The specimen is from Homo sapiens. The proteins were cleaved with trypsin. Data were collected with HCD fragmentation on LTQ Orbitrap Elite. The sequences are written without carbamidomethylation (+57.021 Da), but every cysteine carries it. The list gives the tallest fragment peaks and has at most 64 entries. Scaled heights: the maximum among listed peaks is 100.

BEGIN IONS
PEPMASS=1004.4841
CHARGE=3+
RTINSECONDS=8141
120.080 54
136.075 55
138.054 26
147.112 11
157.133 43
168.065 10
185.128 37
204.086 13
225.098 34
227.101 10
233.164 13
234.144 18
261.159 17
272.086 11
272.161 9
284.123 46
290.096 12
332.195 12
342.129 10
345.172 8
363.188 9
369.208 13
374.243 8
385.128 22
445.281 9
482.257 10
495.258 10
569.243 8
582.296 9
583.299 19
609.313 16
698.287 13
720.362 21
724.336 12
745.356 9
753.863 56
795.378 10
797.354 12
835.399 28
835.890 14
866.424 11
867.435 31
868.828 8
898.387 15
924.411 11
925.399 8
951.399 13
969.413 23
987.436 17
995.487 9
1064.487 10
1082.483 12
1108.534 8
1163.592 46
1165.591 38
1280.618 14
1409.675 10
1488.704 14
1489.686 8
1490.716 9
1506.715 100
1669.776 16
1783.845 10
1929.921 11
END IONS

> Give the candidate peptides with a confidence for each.
- LASSDSSSYAIFLYPEDGLQFHTTFSK, secure

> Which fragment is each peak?
* 120.080 = imm F
* 136.075 = imm Y
* 147.112 = y1+
* 157.133 = a2+
* 185.128 = b2+
* 227.101 = PE internal
* 233.164 = IF-CO internal
* 234.144 = y2+
* 261.159 = IF internal
* 272.086 = SSD-H2O internal
* 272.161 = b3+
* 290.096 = SSD internal
* 332.195 = AIF internal
* 342.129 = PED internal
* 374.243 = IFL internal
* 445.281 = AIFL internal
* 482.257 = y4+
* 495.258 = YAIF internal
* 583.299 = y5+
* 720.362 = y6+
* 745.356 = y13-NH3++
* 753.863 = y13++
* 835.399 = y14++
* 867.435 = y7+
* 898.387 = b9+
* 951.399 = b10-H2O+
* 969.413 = b10+
* 995.487 = y8+
* 1064.487 = b11-H2O+
* 1082.483 = b11+
* 1165.591 = y10+
* 1280.618 = y11+
* 1409.675 = y12+
* 1488.704 = y13-H2O+
* 1489.686 = y13-NH3+
* 1506.715 = y13+
* 1669.776 = y14+
* 1929.921 = y16+

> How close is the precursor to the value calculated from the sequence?
Calculation gives m/z 1004.4818, hence an error of +2.3 ppm.

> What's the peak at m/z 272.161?
For m/z 272.161, the assignment is b3+: the first 3 residues (LAS), charge 1+.

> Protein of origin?
Nidogen-1 (NID1, P14543), residues 183 to 209.

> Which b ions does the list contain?
b2, b3, b9, b10 and b11.